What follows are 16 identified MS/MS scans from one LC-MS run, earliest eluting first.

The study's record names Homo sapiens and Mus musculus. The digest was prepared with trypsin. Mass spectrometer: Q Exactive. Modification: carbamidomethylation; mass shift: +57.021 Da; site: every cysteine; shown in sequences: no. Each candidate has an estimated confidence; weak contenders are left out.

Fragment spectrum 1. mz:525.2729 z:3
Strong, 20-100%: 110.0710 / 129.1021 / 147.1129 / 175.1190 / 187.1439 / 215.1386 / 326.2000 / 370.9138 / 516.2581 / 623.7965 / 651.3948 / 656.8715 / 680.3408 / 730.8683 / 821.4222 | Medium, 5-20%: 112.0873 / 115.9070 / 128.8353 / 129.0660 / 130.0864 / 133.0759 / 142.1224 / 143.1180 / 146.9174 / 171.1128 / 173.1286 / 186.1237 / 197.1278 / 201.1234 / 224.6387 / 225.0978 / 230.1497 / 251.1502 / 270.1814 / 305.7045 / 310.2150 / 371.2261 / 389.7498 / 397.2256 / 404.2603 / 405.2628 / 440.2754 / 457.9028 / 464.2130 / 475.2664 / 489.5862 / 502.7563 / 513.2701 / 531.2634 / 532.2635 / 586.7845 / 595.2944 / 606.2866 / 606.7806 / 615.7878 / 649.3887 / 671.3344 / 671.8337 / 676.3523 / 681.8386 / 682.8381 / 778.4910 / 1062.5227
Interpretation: ITIGQGNTEKGHYR
Reliability: confident
Formula: C67H108N22O22; Error: -2.5 ppm; Bond coverage: 8 of 13
What each peak is: y1 (175.1190), y4 (532.2635), y8^2+ (502.7563), y9^2+ (531.2634), y10^2+ (595.2944), y11^2+ (623.7965), y12^2+ (680.3408), y13^2+ (730.8683), b2 (215.1386), y10-NH3^2+ (586.7845), y12-H2O^2+ (671.3344), y12-NH3^2+ (671.8337), b2-H2O (197.1278), b3-H2O (310.2150), b10-NH3^2+ (513.2701), a2 (187.1439), immonium H (110.0710), immonium R-NH3 (112.0873)

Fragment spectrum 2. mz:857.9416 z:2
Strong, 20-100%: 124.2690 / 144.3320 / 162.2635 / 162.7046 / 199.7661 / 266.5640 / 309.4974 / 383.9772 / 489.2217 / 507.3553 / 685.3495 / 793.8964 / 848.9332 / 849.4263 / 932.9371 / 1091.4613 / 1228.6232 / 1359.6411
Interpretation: KVQMGAKDATPVPCGR
Reliability: probable
Formula: C71H123N23O22S2; Error: +1.9 ppm; Bond coverage: 5 of 15
What each peak is: y4 (489.2217), y6 (685.3495), y12 (1228.6232), y13 (1359.6411), y15^2+ (793.8964), p-H2O^2+ (848.9332), p-NH3^2+ (849.4263)

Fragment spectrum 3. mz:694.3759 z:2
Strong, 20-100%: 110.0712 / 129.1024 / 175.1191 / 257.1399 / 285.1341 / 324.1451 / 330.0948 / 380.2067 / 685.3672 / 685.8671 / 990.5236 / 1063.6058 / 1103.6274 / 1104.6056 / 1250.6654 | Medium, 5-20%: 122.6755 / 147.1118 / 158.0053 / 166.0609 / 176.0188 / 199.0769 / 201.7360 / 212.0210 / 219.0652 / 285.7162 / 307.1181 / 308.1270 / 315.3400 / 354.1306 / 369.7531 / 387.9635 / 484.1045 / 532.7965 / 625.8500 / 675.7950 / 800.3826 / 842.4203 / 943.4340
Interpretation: HFLSGSKQQLSR
Reliability: probable
Formula: C60H98N20O18; Error: +0.3 ppm; Bond coverage: 4 of 11
What each peak is: y1 (175.1191), y9 (990.5236), y10 (1103.6274), y11 (1250.6654), y11^2+ (625.8500), b2 (285.1341), b3-H2O (380.2067), a2 (257.1399), p-H2O^2+ (685.3672), p-NH3^2+ (685.8671), immonium H (110.0712)

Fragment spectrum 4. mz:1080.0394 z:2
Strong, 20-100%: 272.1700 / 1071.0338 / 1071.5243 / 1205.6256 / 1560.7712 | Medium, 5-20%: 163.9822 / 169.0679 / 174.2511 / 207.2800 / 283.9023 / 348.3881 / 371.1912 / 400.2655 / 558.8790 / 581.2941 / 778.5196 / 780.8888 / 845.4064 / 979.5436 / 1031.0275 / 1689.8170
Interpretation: QLEVEPEEPEAENKHKPR
Reliability: probable
Formula: C92H147N27O33; Error: -0.6 ppm; Bond coverage: 7 of 17
What each peak is: y2 (272.1700), y3 (400.2655), y8 (979.5436), y10 (1205.6256), y13 (1560.7712), y13^2+ (780.8888), y14 (1689.8170), y14^2+ (845.4064), b3 (371.1912), b5-H2O (581.2941), p-H2O^2+ (1071.0338), p-NH3^2+ (1071.5243)

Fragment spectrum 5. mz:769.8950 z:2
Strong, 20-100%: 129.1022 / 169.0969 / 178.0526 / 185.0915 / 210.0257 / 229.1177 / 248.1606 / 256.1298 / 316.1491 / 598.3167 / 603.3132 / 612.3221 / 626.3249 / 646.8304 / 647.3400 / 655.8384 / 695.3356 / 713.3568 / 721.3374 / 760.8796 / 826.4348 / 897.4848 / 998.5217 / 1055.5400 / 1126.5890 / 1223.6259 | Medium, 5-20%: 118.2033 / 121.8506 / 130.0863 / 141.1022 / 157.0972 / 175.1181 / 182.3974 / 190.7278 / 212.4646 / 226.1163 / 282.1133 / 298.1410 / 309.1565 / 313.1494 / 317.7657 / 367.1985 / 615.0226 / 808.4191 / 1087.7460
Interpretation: LDSPAGTALSPSGHTK
Reliability: confident
Formula: C65H107N19O24; Error: +1.2 ppm; Bond coverage: 10 of 15
What each peak is: y2 (248.1606), y6 (626.3249), y9 (897.4848), y10 (998.5217), y11 (1055.5400), y12 (1126.5890), y13 (1223.6259), y13^2+ (612.3221), y14^2+ (655.8384), b2 (229.1177), b3 (316.1491), b8 (713.3568), b9 (826.4348), y1-H2O (129.1022), y1-NH3 (130.0863), y13-H2O^2+ (603.3132), y14-H2O^2+ (646.8304), b3-H2O (298.1410), b8-H2O (695.3356), b9-H2O (808.4191), p-H2O^2+ (760.8796), internal PA-CO (141.1022), internal SP-CO (157.0972), internal PA (169.0969), internal SP (185.0915), internal PAG (226.1163), internal SPA (256.1298), internal SPAG (313.1494)

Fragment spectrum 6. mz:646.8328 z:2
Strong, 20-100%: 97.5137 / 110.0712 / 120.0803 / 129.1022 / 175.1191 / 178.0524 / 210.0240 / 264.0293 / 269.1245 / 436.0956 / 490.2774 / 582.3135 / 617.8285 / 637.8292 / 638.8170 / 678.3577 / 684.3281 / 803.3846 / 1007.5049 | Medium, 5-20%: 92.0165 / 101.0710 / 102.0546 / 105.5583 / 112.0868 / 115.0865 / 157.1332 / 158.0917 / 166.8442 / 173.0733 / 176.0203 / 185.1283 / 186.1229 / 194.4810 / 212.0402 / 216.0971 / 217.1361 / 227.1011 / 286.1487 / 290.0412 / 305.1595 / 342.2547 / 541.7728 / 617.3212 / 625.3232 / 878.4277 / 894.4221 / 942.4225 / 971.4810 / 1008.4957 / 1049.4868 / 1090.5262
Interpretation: ERLSETSPAFR
Reliability: confident
Formula: C55H89N17O19; Error: -0.8 ppm; Bond coverage: 7 of 10
What each peak is: y1 (175.1191), y4 (490.2774), y6 (678.3577), y8 (894.4221), y9 (1007.5049), y10^2+ (582.3135), b2 (286.1487), b7 (803.3846), b9 (971.4810), y1-NH3 (158.0917), y2-NH3 (305.1595), b2-NH3 (269.1245), a1 (102.0546), p-H2O^2+ (637.8292), immonium R-NH3 (112.0868), immonium F (120.0803)

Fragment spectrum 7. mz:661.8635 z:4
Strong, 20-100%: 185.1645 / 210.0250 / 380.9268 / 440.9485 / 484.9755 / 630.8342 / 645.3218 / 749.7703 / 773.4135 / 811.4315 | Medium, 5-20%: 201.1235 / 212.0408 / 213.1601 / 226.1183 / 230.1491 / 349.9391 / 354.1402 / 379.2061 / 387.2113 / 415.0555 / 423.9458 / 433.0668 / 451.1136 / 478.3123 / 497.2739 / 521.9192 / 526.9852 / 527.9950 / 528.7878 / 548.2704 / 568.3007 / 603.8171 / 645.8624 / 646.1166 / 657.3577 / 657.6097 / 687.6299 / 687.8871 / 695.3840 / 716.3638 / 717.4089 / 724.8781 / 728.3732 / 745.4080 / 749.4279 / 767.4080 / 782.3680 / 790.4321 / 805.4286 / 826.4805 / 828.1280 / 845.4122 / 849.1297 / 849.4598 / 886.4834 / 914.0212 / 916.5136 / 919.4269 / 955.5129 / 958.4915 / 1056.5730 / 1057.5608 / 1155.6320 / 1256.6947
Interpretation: VLVERSAAETVTKGGIM(ox)LPEKSQGK
Reliability: probable
Formula: C113H198N32O38S; Error: -0.6 ppm; Bond coverage: 10 of 24
What each peak is: y7 (773.4135), y7^2+ (387.2113), y8 (886.4834), y12^2+ (630.8342), y14^2+ (745.4080), y14^3+ (497.2739), y23^3+ (811.4315), y24^3+ (849.1297), b2 (213.1601), b8 (826.4805), b9 (955.5129), b10 (1056.5730), b10^2+ (528.7878), b11 (1155.6320), b12 (1256.6947), a2 (185.1645), p-CH4SO^4+ (645.8624), p-H2O^4+ (657.3577), p-NH3^4+ (657.6097), p-CH4SO^4+ 13C (646.1166), y24^3+ 13C (849.4598)

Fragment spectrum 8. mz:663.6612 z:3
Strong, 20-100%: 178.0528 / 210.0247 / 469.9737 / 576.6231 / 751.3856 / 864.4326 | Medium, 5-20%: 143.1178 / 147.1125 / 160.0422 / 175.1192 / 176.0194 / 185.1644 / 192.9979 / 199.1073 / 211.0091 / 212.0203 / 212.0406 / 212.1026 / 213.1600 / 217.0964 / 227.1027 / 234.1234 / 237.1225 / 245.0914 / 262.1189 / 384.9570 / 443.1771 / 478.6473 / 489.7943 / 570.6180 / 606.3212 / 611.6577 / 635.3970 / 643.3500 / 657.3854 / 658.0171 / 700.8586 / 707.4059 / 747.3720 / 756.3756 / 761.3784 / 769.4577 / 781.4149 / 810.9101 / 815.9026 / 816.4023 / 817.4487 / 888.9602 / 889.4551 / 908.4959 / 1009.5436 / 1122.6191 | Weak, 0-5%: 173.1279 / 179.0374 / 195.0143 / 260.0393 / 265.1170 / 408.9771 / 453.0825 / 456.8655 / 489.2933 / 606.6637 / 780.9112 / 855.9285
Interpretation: FNPETDYLTGTDGKKFR
Reliability: confident
Formula: C89H133N23O29; Error: -1.1 ppm; Bond coverage: 10 of 16
What each peak is: y1 (175.1192), y5 (635.3970), y8 (908.4959), y9 (1009.5436), y10 (1122.6191), y11^2+ (643.3500), y12^2+ (700.8586), y13^2+ (751.3856), y14^2+ (815.9026), y15^2+ (864.4326), y15^3+ (576.6231), b2 (262.1189), y15-NH3^2+ (855.9285), b2-NH3 (245.0914), a2 (234.1234), internal PETD (443.1771), y14^2+ 13C (816.4023)

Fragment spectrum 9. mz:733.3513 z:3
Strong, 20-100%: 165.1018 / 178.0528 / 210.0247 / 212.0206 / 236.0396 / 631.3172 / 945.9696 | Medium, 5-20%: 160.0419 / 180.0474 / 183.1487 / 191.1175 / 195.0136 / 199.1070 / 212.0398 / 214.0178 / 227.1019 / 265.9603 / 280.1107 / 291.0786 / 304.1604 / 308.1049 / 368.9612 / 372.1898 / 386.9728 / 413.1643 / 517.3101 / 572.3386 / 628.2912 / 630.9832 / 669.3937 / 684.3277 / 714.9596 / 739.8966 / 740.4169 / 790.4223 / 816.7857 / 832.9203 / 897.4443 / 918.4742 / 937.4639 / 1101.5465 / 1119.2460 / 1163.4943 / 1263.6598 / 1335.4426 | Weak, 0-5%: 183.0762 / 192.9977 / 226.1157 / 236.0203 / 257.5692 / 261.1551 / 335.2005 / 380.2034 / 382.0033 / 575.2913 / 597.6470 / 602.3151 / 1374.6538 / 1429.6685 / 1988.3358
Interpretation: FCPEADSKTMLQCLKQNK
Reliability: confident
Formula: C92H152N26O30S3; Error: -0.4 ppm; Bond coverage: 10 of 17
What each peak is: y2 (261.1551), y4 (517.3101), y6 (790.4223), y7 (918.4742), y10 (1263.6598), y12^2+ (739.8966), y14^2+ (832.9203), y15^2+ (897.4443), y16^2+ (945.9696), y16^3+ (630.9832), y17^3+ (684.3277), b2 (308.1049), y3-NH3 (372.1898), y16-NH3^2+ (937.4639), a2 (280.1107), internal PEAD (413.1643), internal PEADSK (628.2912), y16^3+ 13C (631.3172)

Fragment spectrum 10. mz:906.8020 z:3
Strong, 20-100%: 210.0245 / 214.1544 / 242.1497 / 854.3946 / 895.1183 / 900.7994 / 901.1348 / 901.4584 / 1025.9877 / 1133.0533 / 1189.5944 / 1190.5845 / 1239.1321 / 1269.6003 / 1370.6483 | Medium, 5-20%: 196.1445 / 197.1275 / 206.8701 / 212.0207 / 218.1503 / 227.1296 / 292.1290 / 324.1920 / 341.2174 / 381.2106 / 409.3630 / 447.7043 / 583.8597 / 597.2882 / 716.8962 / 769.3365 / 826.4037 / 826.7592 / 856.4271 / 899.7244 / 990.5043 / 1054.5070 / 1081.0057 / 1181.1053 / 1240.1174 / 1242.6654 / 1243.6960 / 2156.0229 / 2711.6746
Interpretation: QIVLSKVDQSLHTNTSLDAASEYAK
Reliability: probable
Formula: C117H192N32O42; Error: -1.1 ppm; Bond coverage: 10 of 24
What each peak is: y2 (218.1503), y3 (381.2106), y5 (597.2882), y8 (854.3946), y10 (1054.5070), y12 (1269.6003), y13 (1370.6483), y21^2+ (1133.0533), y22^2+ (1189.5944), y23^2+ (1239.1321), b2 (242.1497), b3 (341.2174), b3-NH3 (324.1920), b13-NH3^2+ (716.8962), a2 (214.1544), p-H2O^3+ (900.7994), p-NH3^3+ (901.1348)

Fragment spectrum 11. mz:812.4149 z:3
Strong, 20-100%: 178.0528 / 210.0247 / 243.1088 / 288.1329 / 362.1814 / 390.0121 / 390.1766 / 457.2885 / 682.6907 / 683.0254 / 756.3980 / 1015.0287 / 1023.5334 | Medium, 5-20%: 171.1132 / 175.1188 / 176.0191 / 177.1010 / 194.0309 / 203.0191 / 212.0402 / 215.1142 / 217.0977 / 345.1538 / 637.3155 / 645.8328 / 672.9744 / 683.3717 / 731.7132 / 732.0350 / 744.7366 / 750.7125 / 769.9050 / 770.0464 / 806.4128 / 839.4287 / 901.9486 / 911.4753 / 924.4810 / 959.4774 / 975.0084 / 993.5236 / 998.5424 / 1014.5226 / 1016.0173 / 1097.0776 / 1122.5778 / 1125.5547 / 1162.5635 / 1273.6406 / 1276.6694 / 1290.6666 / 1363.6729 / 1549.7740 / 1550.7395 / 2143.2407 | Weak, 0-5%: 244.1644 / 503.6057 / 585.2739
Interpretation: GGAGFPTGLKWSFMNKPSDGRPK
Reliability: confident
Formula: C110H167N31O30S; Error: +0.5 ppm; Bond coverage: 11 of 22
What each peak is: y2 (244.1644), y4 (457.2885), y7 (756.3980), y9 (998.5424), y12 (1363.6729), y13 (1549.7740), y14^2+ (839.4287), y16^2+ (924.4810), y17^2+ (975.0084), y18^2+ (1023.5334), y19^2+ (1097.0776), b4 (243.1088), b5 (390.1766), y18-H2O^2+ (1014.5226), y18-NH3^2+ (1015.0287), a4 (215.1142), a5 (362.1814), p-H2O^3+ (806.4128), internal GL (171.1132)

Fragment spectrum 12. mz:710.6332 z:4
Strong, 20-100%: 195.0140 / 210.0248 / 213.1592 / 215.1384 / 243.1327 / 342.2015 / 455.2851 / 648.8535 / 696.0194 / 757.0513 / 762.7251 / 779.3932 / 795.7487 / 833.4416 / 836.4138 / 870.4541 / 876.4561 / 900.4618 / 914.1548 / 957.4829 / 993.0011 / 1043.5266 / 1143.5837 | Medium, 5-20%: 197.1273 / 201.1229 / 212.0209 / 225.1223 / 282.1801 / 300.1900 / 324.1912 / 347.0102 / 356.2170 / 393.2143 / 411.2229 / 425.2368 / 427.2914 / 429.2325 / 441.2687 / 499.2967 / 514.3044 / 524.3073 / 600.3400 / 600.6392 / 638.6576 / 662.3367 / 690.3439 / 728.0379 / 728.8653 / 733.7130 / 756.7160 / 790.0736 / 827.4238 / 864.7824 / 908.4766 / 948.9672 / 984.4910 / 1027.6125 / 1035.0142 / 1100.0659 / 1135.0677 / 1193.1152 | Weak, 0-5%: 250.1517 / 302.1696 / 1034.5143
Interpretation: VLELVSITANKNTCPGDRSAITPGGLR
Reliability: confident
Formula: C120H207N37O40S; Error: +0.5 ppm; Bond coverage: 17 of 26
What each peak is: y5 (499.2967), y5^2+ (250.1517), y6 (600.3400), y10^2+ (514.3044), y13^2+ (648.8535), y14^2+ (728.8653), y15^2+ (779.3932), y16^2+ (836.4138), y17^2+ (900.4618), y17^3+ (600.6392), y18^2+ (957.4829), y18^3+ (638.6576), y19^2+ (993.0011), y19^3+ (662.3367), y20^2+ (1043.5266), y20^3+ (696.0194), y21^2+ (1100.0659), y21^3+ (733.7130), y22^2+ (1143.5837), y22^3+ (762.7251), y23^2+ (1193.1152), y23^3+ (795.7487), y24^3+ (833.4416), y25^3+ (876.4561), y26^3+ (914.1548), b2 (213.1592), b3 (342.2015), b4 (455.2851), y18-NH3^2+ (948.9672), y19-NH3^2+ (984.4910), y20-H2O^2+ (1034.5143), y20-NH3^2+ (1035.0142), y22-NH3^2+ (1135.0677), b3-H2O (324.1912), a4 (427.2914), internal IT-H2O (197.1273), internal SI (201.1229), internal IT (215.1384), internal LE-H2O (225.1223), internal LE (243.1327), internal LVS-H2O (282.1801), internal LVS (300.1900), internal SIT (302.1696), internal LEL (356.2170), internal ELVS (429.2325)

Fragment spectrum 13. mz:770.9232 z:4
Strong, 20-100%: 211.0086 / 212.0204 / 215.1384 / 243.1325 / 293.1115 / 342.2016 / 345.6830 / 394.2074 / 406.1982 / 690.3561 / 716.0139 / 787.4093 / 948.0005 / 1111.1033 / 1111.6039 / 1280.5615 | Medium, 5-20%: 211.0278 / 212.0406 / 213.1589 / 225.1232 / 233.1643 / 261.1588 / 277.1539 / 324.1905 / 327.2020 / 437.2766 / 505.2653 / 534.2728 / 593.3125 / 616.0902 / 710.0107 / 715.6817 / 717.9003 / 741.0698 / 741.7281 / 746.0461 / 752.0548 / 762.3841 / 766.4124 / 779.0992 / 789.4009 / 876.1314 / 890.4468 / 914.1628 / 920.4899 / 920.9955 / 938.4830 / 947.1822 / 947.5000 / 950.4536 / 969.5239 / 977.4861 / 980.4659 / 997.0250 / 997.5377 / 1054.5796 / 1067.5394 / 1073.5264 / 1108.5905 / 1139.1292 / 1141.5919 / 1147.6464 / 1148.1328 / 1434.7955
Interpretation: ELVLYEIPTKPGEKKDVSGPLPPAYSPR
Reliability: probable
Formula: C142H226N34O42; Error: +1.4 ppm; Bond coverage: 13 of 27
What each peak is: y5 (593.3125), y6 (690.3561), y6^2+ (345.6830), y7 (787.4093), y7^2+ (394.2074), y9 (997.5377), y10 (1054.5796), y11 (1141.5919), y18^2+ (948.0005), y21^2+ (1111.1033), y21^3+ (741.0698), y24^3+ (876.1314), b2 (243.1325), b3 (342.2016), b16^2+ (920.9955), b21^2+ (1147.6464), b27^3+ (969.5239), b2-H2O (225.1232), b3-H2O (324.1905), b4-H2O (437.2766), b21-NH3^2+ (1139.1292), a2 (215.1384), p-H2O^4+ (766.4124), internal LV (213.1589), internal LY (277.1539), internal YE (293.1115), internal PTK (327.2020), internal LYE (406.1982), internal VLYE (505.2653), y21^2+ 13C (1111.6039)

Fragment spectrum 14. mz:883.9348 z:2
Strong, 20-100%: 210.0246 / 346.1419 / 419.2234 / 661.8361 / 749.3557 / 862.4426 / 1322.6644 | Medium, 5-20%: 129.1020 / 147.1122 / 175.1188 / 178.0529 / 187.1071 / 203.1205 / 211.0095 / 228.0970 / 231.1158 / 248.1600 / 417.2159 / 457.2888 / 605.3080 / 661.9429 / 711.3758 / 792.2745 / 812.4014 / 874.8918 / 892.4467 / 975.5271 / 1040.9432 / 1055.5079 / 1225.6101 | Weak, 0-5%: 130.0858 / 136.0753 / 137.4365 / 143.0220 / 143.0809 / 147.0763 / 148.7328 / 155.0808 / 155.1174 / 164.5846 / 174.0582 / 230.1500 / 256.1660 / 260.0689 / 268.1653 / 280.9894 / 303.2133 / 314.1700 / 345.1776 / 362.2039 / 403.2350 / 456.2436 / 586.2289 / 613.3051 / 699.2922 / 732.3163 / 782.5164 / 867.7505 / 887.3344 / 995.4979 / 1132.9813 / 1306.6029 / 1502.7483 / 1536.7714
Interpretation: VMDVPGLYCSGWVKR
Reliability: probable
Formula: C79H123N21O21S2; Error: -5.3 ppm; Bond coverage: 8 of 14
What each peak is: y1 (175.1188), y2 (303.2133), y7 (892.4467), y8 (1055.5079), y10 (1225.6101), y10^2+ (613.3051), y11 (1322.6644), y11^2+ (661.8361), y12^2+ (711.3758), y13 (1536.7714), b2 (231.1158), b3 (346.1419), a2 (203.1205), internal PG (155.0808), internal PGL (268.1653), immonium Y (136.0753)

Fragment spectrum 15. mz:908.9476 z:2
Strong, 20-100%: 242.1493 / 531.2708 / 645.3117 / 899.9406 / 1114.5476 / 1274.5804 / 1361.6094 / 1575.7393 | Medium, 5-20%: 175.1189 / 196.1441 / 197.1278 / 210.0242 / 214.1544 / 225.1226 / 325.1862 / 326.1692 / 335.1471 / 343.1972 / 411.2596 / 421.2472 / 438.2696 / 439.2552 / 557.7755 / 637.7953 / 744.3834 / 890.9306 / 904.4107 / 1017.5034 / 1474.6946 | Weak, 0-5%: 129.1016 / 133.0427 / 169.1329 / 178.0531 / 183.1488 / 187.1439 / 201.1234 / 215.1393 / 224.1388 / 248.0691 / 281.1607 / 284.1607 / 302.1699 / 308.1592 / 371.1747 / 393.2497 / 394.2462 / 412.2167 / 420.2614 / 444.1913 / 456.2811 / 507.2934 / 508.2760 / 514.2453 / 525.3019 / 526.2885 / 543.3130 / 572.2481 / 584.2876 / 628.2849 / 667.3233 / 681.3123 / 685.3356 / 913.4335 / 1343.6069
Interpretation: QLTLSCPLCVNPVCR
Reliability: confident
Formula: C75H129N23O23S3; Error: +0.7 ppm; Bond coverage: 12 of 14
What each peak is: y1 (175.1189), y2 (335.1471), y4 (531.2708), y5 (645.3117), y6 (744.3834), y7 (904.4107), y8 (1017.5034), y9 (1114.5476), y9^2+ (557.7755), y10 (1274.5804), y10^2+ (637.7953), y11 (1361.6094), y11^2+ (681.3123), y12 (1474.6946), y13 (1575.7393), b2 (242.1493), b3 (343.1972), b4 (456.2811), b5 (543.3130), y4-NH3 (514.2453), y5-NH3 (628.2849), y7-NH3^2+ (444.1913), y11-H2O (1343.6069), b2-H2O (224.1388), b2-NH3 (225.1226), b3-H2O (325.1862), b3-NH3 (326.1692), b4-H2O (438.2696), b4-NH3 (439.2552), b5-H2O (525.3019), b5-NH3 (526.2885), b6-H2O (685.3356), a2 (214.1544), p-H2O^2+ (899.9406), internal PV-CO (169.1329), internal LT-CO (187.1439), internal PV (197.1278), internal LS (201.1234), internal LT (215.1393), internal SC (248.0691), internal TLS-H2O (284.1607), internal TLS (302.1699), internal CPL (371.1747), internal PLCVN (584.2876), immonium C(cam) (133.0427)

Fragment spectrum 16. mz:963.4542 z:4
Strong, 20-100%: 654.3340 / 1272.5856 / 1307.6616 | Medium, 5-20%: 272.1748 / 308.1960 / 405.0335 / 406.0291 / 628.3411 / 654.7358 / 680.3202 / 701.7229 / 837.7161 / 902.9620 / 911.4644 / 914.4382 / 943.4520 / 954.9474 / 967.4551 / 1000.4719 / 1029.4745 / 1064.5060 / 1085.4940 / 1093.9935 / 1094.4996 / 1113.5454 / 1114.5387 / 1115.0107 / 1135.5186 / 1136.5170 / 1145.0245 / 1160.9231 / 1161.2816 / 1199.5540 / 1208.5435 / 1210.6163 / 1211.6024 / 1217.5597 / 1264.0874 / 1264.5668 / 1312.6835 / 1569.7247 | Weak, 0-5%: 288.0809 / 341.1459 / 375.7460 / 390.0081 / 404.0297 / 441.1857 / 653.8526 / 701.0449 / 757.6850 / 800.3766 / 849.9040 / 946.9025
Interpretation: WIDAQREKQDLGEEETEETQQPPLGGEEPTWPK
Reliability: probable
Formula: C167H252N44O61; Error: -2.4 ppm; Bond coverage: 11 of 32
What each peak is: y5 (628.3411), y8 (943.4520), y9 (1000.4719), y10 (1113.5454), y11 (1210.6163), y12 (1307.6616), y12^2+ (654.3340), b14^2+ (849.9040), b15^2+ (914.4382), b17^2+ (1029.4745), b18^2+ (1093.9935), b20^2+ (1208.5435), b21^2+ (1272.5856), b18-NH3^2+ (1085.4940), b19-H2O^2+ (1135.5186), b20-H2O^2+ (1199.5540), a2 (272.1748), internal PPL (308.1960), b18^2+ 13C (1094.4996)